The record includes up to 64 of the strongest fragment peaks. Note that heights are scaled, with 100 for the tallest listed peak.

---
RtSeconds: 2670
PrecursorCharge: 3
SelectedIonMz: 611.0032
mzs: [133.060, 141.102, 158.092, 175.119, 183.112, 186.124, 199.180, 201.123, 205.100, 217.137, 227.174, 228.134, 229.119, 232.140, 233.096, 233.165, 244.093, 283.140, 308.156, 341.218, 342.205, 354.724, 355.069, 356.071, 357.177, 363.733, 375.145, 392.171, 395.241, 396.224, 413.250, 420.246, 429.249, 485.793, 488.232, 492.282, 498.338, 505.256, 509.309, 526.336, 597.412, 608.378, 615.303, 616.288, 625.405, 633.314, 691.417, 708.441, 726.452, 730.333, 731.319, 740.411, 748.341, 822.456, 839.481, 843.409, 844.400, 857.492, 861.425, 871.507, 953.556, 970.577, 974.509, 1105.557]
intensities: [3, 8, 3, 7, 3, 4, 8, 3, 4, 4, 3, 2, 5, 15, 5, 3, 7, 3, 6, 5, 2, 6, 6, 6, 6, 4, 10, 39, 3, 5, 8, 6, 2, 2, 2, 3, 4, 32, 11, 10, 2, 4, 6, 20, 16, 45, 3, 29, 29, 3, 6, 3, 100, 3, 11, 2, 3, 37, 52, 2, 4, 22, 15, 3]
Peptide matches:
1. [Carbamidomethyl]-KNLLVTMLIDQLC[Carbamidomethyl]GR (75%)
2. K[Carbamidomethyl]NLLVTMLIDQLC[Carbamidomethyl]GR (15%)
Too few site-determining ions to place the modification firmly.
Source protein: Acetyl-CoA carboxylase 1 (ACACA, Q13085)
Location: 1037-1051
Peak identities (top candidate): 175.119 [y1] | 232.140 [y2] | 392.171 [y3] | 505.256 [y4] | 633.314 [y5] | 748.341 [y6] | 861.425 [y7] | 974.509 [y8] | 1105.557 [y9] | 186.124 [b1] | 413.250 [b3] | 526.336 [b4] | 625.405 [b5] | 726.452 [b6] | 363.733 [b6++] | 857.492 [b7] | 429.249 [b7++] | 970.577 [b8] | 485.793 [b8++] | 158.092 [y1-NH3] | 375.145 [y3-NH3] | 488.232 [y4-NH3] | 616.288 [y5-NH3] | 730.333 [y6-H2O] | 731.319 [y6-NH3] | 843.409 [y7-H2O] | 844.400 [y7-NH3] | 283.140 [b2-NH3] | 395.241 [b3-H2O] | 396.224 [b3-NH3] | 509.309 [b4-NH3] | 608.378 [b5-NH3] | 708.441 [b6-H2O] | 354.724 [b6-H2O++] | 839.481 [b7-H2O] | 420.246 [b7-H2O++] | 953.556 [b8-NH3] | 498.338 [a4] | 597.412 [a5] | 183.112 [internal-VT-H2O] | 199.180 [internal-LL-CO] | 201.123 [internal-VT] | 205.100 [internal-TM-CO] | 227.174 [internal-LL] | 228.134 [internal-NL] | 229.119 [internal-ID] | 233.096 [internal-TM] | 244.093 [internal-DQ] | 341.218 [internal-NLL] | 342.205 [internal-LID] | 357.177 [internal-IDQ]

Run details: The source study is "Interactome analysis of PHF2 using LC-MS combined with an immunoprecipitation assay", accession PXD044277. The material is from Homo sapiens. Sample conditions: strain: HepG2; material: cells; genotype: overexpression of Flag/SBP-tagged PHF2; extract: streptavidin affinity pull-down; treatment: bait: Flag/SBP-PHF2. Digestion enzyme: trypsin. Spectra were acquired by HCD fragmentation; the instrument was Q Exactive.